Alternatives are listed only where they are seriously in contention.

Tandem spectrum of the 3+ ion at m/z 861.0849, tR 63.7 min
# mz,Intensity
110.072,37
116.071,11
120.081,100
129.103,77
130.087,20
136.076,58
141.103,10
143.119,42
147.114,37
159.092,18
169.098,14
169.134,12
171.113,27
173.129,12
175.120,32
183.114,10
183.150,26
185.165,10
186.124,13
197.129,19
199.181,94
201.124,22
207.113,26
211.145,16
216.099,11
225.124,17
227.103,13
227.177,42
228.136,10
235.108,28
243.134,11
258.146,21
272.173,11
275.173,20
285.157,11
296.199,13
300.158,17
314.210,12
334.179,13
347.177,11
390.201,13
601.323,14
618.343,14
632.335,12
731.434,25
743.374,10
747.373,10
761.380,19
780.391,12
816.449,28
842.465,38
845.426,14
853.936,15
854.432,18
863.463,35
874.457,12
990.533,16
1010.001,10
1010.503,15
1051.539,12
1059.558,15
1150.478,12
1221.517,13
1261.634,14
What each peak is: 147.11 = y1, 780.39 = y7, 990.53 = y9, 853.94 = y16++, 171.11 = b2, 228.14 = b3, 285.16 = b4, 129.10 = y1-H2O, 130.09 = y1-NH3, 258.15 = y2-H2O, 845.43 = y16-NH3++, 1010.50 = y19-H2O++, 143.12 = a2, 120.08 = imm F, 136.08 = imm Y, 854.43 = y16++ isotope
Match: GLGGSGDPAYPGGPFFNPLGFGKDEK, fairly high, 90%
PTMs: none | Precursor error: +1.7 ppm | Explained intensity: 35% | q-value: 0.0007 | Precursor neutral mass: 2580.233 Da | Order taken from the database: G1-L2, S5-Y10, P11-N17, P18-L19, G20-E25

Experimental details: Digestion enzyme: trypsin. MS/MS fragmentation: HCD.